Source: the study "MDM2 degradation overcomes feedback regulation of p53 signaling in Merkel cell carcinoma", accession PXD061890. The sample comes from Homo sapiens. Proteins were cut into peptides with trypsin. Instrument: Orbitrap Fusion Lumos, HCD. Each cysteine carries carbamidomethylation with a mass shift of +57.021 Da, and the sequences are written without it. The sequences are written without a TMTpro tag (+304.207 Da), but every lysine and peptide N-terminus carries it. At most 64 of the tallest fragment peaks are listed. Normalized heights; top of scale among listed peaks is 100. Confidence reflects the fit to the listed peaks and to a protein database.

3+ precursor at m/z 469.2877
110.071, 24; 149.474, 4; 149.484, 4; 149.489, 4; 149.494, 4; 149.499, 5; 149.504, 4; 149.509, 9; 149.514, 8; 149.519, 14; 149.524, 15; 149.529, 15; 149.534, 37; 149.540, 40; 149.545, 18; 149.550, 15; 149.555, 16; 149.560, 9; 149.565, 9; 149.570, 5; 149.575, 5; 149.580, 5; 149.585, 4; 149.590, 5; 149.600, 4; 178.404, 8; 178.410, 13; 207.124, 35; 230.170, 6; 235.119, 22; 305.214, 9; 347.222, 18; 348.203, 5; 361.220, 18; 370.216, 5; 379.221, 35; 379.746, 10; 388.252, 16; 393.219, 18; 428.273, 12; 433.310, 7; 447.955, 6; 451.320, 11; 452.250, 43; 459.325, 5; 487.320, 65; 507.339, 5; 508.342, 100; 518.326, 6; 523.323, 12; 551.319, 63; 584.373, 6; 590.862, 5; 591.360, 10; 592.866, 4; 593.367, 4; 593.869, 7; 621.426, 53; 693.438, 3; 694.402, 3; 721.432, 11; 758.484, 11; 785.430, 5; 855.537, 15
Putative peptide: M(+15.99)VPHIGK
Certainty: 99%
PTMs: oxidation on M1; Molecular formula: C51[13C]14H110N12[15N]4O15S; Theoretical neutral mass: 1404.8408 Da; Precursor mass error: +0.3 ppm; Intensity explained: 50%; Bonds covered: 6 of 6; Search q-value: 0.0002; Species: Homo sapiens
Fragment annotation:
imm. H 110.071
whole tag 305.214
internal PHI 348.203
y4^2+ 379.746
b4^2+ 393.219
y5^2+ 428.273
y1-H2O 433.310
precursor-CH4SO^3+ 447.955
y1 451.320
b1 452.250
b2-CH4SO 487.320
y2 508.342
a2 523.323
b2 551.319
b3-CH4SO 584.373
y3 621.426
b4-CH4SO 721.432
y4 758.484
b4 785.430
y5 855.537